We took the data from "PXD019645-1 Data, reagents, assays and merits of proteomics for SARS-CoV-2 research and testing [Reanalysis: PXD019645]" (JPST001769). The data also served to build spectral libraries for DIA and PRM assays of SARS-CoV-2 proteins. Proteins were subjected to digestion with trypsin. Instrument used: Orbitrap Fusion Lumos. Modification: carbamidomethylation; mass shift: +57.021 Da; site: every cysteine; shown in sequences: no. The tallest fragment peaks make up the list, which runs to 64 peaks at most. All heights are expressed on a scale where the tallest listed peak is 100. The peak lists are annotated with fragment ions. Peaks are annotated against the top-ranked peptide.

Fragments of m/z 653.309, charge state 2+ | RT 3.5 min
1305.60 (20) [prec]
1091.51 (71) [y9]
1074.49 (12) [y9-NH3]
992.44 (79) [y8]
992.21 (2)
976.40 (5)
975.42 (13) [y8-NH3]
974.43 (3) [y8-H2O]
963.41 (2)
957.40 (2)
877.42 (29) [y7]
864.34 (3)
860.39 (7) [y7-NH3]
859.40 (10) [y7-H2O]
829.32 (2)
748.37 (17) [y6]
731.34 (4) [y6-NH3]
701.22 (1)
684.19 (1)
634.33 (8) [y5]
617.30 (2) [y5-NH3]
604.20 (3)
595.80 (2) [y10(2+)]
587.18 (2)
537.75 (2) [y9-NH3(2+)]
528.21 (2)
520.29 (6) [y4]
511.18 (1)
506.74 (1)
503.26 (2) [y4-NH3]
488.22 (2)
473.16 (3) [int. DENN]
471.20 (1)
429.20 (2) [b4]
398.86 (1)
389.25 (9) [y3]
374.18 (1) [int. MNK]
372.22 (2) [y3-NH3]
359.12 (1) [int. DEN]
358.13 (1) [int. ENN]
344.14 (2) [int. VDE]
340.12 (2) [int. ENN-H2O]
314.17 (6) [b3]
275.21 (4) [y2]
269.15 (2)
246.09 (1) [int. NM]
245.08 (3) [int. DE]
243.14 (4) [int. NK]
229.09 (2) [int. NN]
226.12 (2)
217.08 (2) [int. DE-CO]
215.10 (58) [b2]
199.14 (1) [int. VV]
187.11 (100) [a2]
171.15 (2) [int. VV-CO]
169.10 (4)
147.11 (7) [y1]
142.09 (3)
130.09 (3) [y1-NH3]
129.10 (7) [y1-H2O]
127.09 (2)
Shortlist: {"DVVDENNMNKK": "very strong"}
Mods: none; Chemical formula: C52H88N16O21S; Theoretical neutral mass: 1304.6031 Da; Share of listed intensity explained: 92%; Backbone bonds with an ion: 10 of 10; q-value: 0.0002; Neutral mass: 1304.603 Da; Residues whose order the peaks leave open: none